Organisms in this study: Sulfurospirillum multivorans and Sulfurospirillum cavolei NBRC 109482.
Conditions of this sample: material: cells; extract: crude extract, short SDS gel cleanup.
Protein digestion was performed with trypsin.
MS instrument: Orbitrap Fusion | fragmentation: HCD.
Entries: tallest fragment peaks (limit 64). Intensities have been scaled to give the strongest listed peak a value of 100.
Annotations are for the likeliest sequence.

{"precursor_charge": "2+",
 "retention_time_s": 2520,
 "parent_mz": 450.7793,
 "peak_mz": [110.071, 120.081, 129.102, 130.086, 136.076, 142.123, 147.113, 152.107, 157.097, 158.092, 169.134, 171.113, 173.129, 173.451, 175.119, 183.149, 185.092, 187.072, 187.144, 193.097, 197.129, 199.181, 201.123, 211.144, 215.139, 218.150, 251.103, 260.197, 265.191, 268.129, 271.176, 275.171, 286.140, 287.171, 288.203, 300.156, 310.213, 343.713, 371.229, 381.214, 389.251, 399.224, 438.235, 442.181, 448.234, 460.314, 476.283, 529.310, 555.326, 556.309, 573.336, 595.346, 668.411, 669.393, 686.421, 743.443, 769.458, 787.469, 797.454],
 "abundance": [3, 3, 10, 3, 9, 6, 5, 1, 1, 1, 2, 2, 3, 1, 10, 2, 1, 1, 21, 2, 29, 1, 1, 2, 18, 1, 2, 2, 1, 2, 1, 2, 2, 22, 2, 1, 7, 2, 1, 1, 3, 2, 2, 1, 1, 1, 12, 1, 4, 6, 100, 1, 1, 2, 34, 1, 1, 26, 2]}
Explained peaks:
175.119	y1
288.203	y2
389.251	y3
476.283	y4
573.336	y5
287.171	y5++
686.421	y6
343.713	y6++
787.469	y7
215.139	b2
158.092	y1-NH3
271.176	y2-NH3
555.326	y5-H2O
556.309	y5-NH3
668.411	y6-H2O
669.393	y6-NH3
769.458	y7-H2O
197.129	b2-H2O
310.213	b3-H2O
595.346	b6-H2O
187.144	a2
157.097	int. PS-CO
183.149	int. LP-CO
185.092	int. PS
211.144	int. LP
268.129	int. PST-H2O
286.140	int. PST
399.224	int. TLPS
Call: ITLPSTLR
Conf.: 0.99
Modifications: none
Error: +0.0 ppm
Share of listed intensity explained: 81%
Cleavages seen: 7 of 7
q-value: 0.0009
Protein: Ferritin-like protein (SMUL_2752, A0AA86AQR4)
Residues: 77-84
Neutral mass: 899.544 Da
Order taken from the database: none